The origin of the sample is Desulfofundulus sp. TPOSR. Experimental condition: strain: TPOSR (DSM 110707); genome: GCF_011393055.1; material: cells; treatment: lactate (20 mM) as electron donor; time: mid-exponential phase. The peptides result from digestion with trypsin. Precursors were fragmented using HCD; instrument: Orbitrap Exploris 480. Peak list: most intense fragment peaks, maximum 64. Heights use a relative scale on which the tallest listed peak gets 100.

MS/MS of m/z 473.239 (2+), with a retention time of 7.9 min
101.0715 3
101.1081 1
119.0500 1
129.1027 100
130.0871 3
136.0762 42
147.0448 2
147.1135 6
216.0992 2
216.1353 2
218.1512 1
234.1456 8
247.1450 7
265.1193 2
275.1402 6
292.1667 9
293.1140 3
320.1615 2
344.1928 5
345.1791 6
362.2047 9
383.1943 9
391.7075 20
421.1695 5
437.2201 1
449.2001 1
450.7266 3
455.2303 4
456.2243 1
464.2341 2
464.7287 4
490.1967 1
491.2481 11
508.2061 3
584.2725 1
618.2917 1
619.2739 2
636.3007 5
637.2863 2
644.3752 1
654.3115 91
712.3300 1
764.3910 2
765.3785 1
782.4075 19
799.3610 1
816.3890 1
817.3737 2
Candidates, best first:
  YKYEQSK, 99%
Formula: C43H64N10O14 | Calculated monoisotopic mass: 944.4603 Da | Intensity explained: 93% | Cleavages seen: 6 of 6
Assigned peaks: 101.0715 imm. Q, 101.1081 imm. K, 129.1027 y1-H2O, 130.0871 y1-NH3, 136.0762 imm. Y, 147.1135 y1, 216.0992 internal-QS, 216.1353 y2-H2O, 234.1456 y2, 265.1193 internal-YE-CO, 275.1402 b2-NH3, 292.1667 b2, 293.1140 internal-YE, 344.1928 y3-H2O, 345.1791 y3-NH3, 362.2047 y3, 383.1943 y6-NH3(2+), 391.7075 y6(2+), 437.2201 b3-H2O, 455.2303 b3, 464.2341 parent-H2O(2+), 464.7287 parent-NH3(2+), 491.2481 y4, 508.2061 internal-YEQS, 584.2725 b4, 636.3007 y5-H2O, 637.2863 y5-NH3, 654.3115 y5, 712.3300 b5, 764.3910 y6-H2O, 765.3785 y6-NH3, 782.4075 y6, 799.3610 b6